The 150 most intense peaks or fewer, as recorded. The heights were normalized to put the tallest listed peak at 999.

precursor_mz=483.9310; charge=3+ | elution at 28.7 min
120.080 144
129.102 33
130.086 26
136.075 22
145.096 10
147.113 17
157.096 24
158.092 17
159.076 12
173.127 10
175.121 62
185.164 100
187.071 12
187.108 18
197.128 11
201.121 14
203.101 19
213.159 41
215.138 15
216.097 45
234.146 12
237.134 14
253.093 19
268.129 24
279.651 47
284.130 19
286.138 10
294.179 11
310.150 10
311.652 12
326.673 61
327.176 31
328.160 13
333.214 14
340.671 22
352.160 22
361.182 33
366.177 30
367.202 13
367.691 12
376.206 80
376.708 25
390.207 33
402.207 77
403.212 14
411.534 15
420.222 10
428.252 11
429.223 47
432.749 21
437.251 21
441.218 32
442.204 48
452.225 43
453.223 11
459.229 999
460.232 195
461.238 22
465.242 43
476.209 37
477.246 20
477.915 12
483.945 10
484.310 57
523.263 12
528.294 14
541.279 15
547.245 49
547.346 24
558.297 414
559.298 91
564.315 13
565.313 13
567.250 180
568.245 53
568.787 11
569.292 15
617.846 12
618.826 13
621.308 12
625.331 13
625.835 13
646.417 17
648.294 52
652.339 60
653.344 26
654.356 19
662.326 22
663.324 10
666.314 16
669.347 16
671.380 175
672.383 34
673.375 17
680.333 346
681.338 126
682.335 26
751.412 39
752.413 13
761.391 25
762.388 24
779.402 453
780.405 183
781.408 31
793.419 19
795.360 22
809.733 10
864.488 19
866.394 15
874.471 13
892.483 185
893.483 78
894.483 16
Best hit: unidentified
Observed mass: 1448.771 Da

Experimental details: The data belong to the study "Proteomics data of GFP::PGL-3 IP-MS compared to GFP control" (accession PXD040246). The sample material stems from Caenorhabditis elegans. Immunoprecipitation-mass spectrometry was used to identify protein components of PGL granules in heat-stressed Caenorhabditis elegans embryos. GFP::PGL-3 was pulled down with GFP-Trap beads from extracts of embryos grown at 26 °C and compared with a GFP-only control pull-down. Sample details: material: embryos; treatment: heat stress (26 °C); extract: GFP-Trap immunoprecipitation. The proteins were cleaved with trypsin. The spectra come from Orbitrap Exploris 480, and fragmentation was by HCD.